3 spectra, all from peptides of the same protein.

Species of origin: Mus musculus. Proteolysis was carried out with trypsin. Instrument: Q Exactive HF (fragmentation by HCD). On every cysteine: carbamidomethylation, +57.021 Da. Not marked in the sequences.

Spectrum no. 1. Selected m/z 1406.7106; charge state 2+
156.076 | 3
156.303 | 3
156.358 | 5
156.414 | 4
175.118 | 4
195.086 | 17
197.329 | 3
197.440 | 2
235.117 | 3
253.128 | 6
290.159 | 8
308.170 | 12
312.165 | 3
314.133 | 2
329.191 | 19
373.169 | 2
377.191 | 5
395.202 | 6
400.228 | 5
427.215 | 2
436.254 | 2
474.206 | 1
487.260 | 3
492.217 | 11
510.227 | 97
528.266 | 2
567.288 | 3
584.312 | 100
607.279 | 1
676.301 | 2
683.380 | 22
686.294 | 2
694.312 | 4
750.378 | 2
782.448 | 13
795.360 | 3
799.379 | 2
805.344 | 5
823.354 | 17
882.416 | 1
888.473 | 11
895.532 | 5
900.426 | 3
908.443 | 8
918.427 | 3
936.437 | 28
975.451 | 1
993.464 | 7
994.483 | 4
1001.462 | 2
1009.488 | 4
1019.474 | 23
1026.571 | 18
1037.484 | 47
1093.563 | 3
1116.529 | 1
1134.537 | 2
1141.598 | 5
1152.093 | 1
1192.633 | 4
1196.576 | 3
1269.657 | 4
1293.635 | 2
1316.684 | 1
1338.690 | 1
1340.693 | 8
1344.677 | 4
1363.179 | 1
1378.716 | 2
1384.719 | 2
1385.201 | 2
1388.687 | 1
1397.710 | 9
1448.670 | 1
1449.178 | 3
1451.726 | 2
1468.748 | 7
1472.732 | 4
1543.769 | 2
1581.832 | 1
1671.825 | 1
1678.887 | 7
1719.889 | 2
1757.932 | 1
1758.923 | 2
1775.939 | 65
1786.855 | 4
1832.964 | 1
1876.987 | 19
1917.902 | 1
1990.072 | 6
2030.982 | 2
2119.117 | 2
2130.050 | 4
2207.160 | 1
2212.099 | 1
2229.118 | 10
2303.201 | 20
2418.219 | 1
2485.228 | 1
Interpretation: HGLSDPSEITPPIQAQDMIVVPSAPGR (confidence 99%)
Fragment ions:
  175.118 y1
  195.086 b2
  290.159 b3-H2O
  308.170 b3
  312.165 y3-NH3
  314.133 internal-PSE
  329.191 y3
  373.169 internal-GLSD
  377.191 b4-H2O
  395.202 b4
  400.228 y4
  427.215 internal-PSEI
  436.254 internal-PPIQ
  487.260 y5
  492.217 b5-H2O
  510.227 b5
  528.266 internal-PSEIT
  567.288 y6-NH3
  584.312 y6
  607.279 b6
  676.301 b7-H2O
  683.380 y7
  694.312 b7
  782.448 y8
  795.360 a8
  805.344 b8-H2O
  823.354 b8
  888.473 y17(2+)
  895.532 y9
  908.443 a9
  918.427 b9-H2O
  936.437 b9
  1009.488 a10
  1019.474 b10-H2O
  1026.571 y10
  1037.484 b10
  1116.529 b11-H2O
  1134.537 b11
  1141.598 y11
  1152.093 y22(2+)
  1269.657 y12
  1316.684 a13
  1340.693 y13
  1344.677 b13
  1397.710 precursor-H2O(2+)
  1451.726 y14-NH3
  1468.748 y14
  1472.732 b14
  1543.769 b15
  1581.832 y15
  1671.825 b16
  1678.887 y16
  1757.932 y17-H2O
  1758.923 y17-NH3
  1775.939 y17
  1786.855 b17
  1876.987 y18
  1917.902 b18
  1990.072 y19
  2030.982 b19
  2119.117 y20
  2130.050 b20
  2212.099 b21-NH3
  2229.118 b21
  2303.201 y22
  2418.219 y23

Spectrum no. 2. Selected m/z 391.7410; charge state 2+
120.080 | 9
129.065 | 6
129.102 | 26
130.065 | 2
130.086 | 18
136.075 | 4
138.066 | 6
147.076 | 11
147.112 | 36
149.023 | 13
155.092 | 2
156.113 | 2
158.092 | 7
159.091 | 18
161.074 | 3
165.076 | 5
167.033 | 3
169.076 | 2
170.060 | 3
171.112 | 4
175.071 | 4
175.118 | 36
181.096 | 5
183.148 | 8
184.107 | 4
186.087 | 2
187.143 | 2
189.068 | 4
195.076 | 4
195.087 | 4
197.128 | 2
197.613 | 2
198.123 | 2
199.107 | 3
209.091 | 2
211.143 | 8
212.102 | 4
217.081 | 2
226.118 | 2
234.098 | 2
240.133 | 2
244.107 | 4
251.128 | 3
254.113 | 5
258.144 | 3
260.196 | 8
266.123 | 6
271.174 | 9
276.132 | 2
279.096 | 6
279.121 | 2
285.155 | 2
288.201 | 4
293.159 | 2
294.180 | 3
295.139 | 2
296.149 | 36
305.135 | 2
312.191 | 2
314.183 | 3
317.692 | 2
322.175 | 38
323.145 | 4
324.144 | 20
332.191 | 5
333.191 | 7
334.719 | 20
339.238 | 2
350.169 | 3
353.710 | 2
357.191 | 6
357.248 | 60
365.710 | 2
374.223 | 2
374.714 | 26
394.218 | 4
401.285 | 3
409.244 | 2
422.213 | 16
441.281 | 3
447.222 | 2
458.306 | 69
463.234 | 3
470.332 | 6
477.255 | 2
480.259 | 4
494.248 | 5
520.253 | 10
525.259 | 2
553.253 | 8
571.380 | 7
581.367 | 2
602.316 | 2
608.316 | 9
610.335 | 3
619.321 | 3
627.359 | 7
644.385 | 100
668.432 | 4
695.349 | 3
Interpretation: NPTIPLK (confidence 99%)
Fragment ions:
  129.102 y1-H2O
  130.086 y1-NH3
  147.112 y1
  184.107 a2
  195.076 b2-NH3
  212.102 b2
  260.196 y2
  285.155 a3
  294.180 internal-PTI-H2O
  295.139 b3-H2O
  312.191 internal-PTI
  334.719 y6(2+)
  339.238 y3-H2O
  357.248 y3
  409.244 internal-PTIP
  470.332 y4
  571.380 y5
  668.432 y6

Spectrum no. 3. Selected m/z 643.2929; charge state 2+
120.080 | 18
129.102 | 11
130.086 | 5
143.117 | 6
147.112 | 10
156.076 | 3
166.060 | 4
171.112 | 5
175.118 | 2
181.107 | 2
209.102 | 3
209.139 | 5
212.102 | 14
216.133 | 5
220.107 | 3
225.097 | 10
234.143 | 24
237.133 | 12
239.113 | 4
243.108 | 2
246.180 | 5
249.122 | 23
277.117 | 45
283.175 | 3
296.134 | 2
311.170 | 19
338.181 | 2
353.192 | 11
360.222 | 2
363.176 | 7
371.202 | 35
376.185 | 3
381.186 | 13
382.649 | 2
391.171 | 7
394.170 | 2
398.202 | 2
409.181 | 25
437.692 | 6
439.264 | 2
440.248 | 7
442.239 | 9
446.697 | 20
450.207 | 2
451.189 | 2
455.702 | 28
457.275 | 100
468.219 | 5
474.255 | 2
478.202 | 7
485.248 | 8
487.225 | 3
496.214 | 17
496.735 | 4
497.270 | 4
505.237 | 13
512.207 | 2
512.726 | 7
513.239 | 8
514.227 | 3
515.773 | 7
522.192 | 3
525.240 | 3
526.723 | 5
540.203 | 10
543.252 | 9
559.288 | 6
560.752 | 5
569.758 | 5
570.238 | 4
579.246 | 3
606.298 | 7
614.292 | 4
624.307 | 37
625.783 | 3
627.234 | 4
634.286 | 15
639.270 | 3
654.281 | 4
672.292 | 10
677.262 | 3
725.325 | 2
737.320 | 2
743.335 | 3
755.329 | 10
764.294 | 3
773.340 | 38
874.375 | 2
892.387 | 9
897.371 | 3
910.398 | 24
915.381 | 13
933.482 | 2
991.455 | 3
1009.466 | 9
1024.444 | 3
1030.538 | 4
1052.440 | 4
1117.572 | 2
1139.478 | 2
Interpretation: FEVHTEGDHSK (confidence 99%)
Fragment ions:
  120.080 imm(F)
  129.102 y1-H2O
  130.086 y1-NH3
  147.112 y1
  209.139 internal-VH-CO
  216.133 y2-H2O
  225.097 internal-HS
  234.143 y2
  237.133 internal-VH
  239.113 internal-HT
  249.122 a2
  277.117 b2
  338.181 internal-VHT
  353.192 y3-H2O
  371.202 y3
  376.185 b3
  446.697 y8-H2O(2+)
  455.702 y8(2+)
  468.219 y4-H2O
  485.248 a4
  505.237 y9(2+)
  513.239 b4
  525.240 y5-H2O
  526.723 b9(2+)
  543.252 y5
  560.752 y10-H2O(2+)
  569.758 y10(2+)
  570.238 b10(2+)
  614.292 b5
  634.286 precursor-H2O(2+)
  654.281 y6-H2O
  672.292 y6
  725.325 b6-H2O
  743.335 b6
  755.329 y7-H2O
  773.340 y7
  892.387 y8-H2O
  897.371 b8-H2O
  910.398 y8
  915.381 b8
  991.455 y9-H2O
  1009.466 y9
  1024.444 a9
  1052.440 b9
  1139.478 b10

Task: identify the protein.
Myomesin 2 (Myom2, Q14BI5).

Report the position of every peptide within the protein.
HGLSDPSEITPPIQAQDMIVVPSAPGR (591-617), FEVHTEGDHSK (956-966), NPTIPLK (1013-1019).

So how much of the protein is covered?
The peptides cover 45 of the 1463 residues, i.e. 3%.